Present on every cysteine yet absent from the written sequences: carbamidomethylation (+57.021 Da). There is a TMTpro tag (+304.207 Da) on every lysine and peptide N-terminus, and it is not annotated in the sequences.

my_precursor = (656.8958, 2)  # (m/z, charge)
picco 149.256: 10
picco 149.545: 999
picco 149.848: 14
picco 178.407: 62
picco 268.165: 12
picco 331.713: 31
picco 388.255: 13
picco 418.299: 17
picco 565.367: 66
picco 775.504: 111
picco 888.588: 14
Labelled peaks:
b4 775.504
b2 565.367
b1 418.299
b5 888.588
Best hit: LFPLLATAY (prob. 0.99)
Formula: C59[13C]7H102N10[15N]2O15 | Calculated monoisotopic mass: 1311.7763 Da | Share of listed intensity explained: 15% | Cleavages seen: 4 of 8 | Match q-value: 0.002 | From protein: Peroxisomal acyl-coenzyme A oxidase 1 (ACOX1, Q15067) | Protein's organism: Homo sapiens | Termini: one end was not made by the enzyme | Order not fixed by the main ion series: P3-L4, A6-Y9

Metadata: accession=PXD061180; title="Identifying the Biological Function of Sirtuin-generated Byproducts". Taxon: Homo sapiens. Conditions of this sample: strain: HCT116; material: cell lysate; extract: soluble fraction after 48-58 °C heat gradient; multiplexed treatments: water control, O-acetyl-ADP-ribose, ADP-ribose, nicotinamide, NAD, AMP (1 mM each). The digesting enzyme was trypsin. Recorded with HCD fragmentation (instrument: Orbitrap Fusion Lumos).